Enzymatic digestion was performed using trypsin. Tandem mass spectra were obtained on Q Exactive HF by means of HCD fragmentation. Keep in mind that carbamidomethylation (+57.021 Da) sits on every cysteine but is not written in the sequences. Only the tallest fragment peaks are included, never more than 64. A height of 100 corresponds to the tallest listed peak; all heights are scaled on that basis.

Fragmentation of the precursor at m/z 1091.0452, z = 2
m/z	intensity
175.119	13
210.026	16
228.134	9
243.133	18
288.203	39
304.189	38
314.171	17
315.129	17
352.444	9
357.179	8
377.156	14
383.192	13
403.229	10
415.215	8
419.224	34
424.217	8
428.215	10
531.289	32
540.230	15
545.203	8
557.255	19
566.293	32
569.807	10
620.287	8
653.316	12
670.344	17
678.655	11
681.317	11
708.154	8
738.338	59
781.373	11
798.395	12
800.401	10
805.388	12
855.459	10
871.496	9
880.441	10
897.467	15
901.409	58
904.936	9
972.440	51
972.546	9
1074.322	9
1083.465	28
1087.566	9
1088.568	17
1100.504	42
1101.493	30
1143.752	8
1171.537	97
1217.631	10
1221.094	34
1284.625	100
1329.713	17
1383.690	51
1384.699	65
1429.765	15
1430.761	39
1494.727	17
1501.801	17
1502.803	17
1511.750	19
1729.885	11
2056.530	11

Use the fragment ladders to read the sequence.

A neutral mass of 2180.076 Da follows from the precursor at m/z 1091.0452 with charge 2+.

y series (read from the C-terminus; start 19.018, water plus a proton):
y 419.224: +400.206 = an unresolved gap
y 566.293: +147.069 = F
y 681.317: +115.024 = D
y 738.338: +57.021 = G
y 901.409: +163.071 = Y
y 972.440: +71.031 = A
y 1100.504: +128.064 = Q
y 1171.537: +71.033 = A
y 1284.625: +113.088 = L/I
y 1383.690: +99.065 = V
y 1511.750: +128.060 = Q
Mass difference, last y ion to MH+: 669.33 = an unresolved gap

From the N-terminus, the b series, with one proton (1.007) as its origin:
b2 243.133: +242.126 = a gap consistent with E + L/I, or K + N
b3 314.171: +71.038 = A
b5 557.255: +243.084 = a gap consistent with D + Q, or E + N, or G + W
b6 670.344: +113.089 = L/I
b7 798.395: +128.051 = Q
b8 897.467: +99.072 = V

Together the steps give [242.126]A[243.084]LQVLAQAYGDF[400.206], with each open stretch written as its mass. L is written for L/I.

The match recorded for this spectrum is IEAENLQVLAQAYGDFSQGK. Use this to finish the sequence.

Gap 242.126 -> IE (242.127)
Gap 243.084 -> EN (243.086)
Gap 400.206 -> SQGK (400.207)
Whole peptide: calculated 2180.075 Da, measured 2180.076.

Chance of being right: 0.99
Fragment assignments: NL internal at 228.134 | b2+ at 243.133 | b3+ at 314.171 | AEN internal at 315.129 | ENL internal at 357.179 | y4+ at 419.224 | AENL internal at 428.215 | b5-NH3+ at 540.230 | b5+ at 557.255 | y5+ at 566.293 | b6-NH3+ at 653.316 | b6+ at 670.344 | y6+ at 681.317 | y7+ at 738.338 | b7-NH3+ at 781.373 | b7+ at 798.395 | b8-NH3+ at 880.441 | b8+ at 897.467 | y8+ at 901.409 | y9+ at 972.440 | y10-NH3+ at 1083.465 | y10+ at 1100.504 | y11+ at 1171.537 | y12+ at 1284.625 | y13+ at 1383.690 | y13+ isotope at 1384.699 | y14-NH3+ at 1494.727 | y14+ at 1511.750